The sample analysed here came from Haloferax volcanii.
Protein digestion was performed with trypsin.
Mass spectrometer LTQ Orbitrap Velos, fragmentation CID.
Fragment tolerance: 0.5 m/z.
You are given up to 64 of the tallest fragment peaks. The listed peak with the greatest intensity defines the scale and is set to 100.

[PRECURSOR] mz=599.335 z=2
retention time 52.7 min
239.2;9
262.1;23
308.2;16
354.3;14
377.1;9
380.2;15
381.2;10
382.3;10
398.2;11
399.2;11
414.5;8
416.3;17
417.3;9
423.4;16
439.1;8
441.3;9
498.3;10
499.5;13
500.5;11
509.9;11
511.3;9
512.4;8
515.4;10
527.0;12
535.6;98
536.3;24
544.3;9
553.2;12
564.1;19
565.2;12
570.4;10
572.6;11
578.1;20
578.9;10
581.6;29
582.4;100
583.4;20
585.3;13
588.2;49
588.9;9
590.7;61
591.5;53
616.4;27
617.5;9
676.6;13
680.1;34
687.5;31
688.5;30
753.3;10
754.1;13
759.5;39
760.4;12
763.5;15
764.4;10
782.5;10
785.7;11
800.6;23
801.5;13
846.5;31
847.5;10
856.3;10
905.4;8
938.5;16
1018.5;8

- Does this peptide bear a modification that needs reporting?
  Negative.

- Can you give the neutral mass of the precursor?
  Evaluating 2 × (m/z − 1.00728) gives 1196.655 Da.

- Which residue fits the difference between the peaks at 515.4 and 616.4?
  A gap of 101.0 fits threonine (T), residue mass 101.0.

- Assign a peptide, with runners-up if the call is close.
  {"AGPGDLATVLQR": "99%"}

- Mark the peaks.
  380.2	b(5)-H2O+
398.2	b(5)+
399.2	y(3)-NH3+
416.3	y(3)+
511.3	b(6)+
515.4	y(4)+
535.6	y(10)++
582.4	b(7)+
583.4	b(7)+ M+1
590.7	p-H2O++
616.4	y(5)+
617.5	y(5)+ M+1
687.5	y(6)+
782.5	b(9)+
800.6	y(7)+
801.5	y(7)+ M+1

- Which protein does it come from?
  Response regulator (G3A49_14745, A0A6C0UUR6), residues 106 to 117 (other genes whose proteins hold it: 2).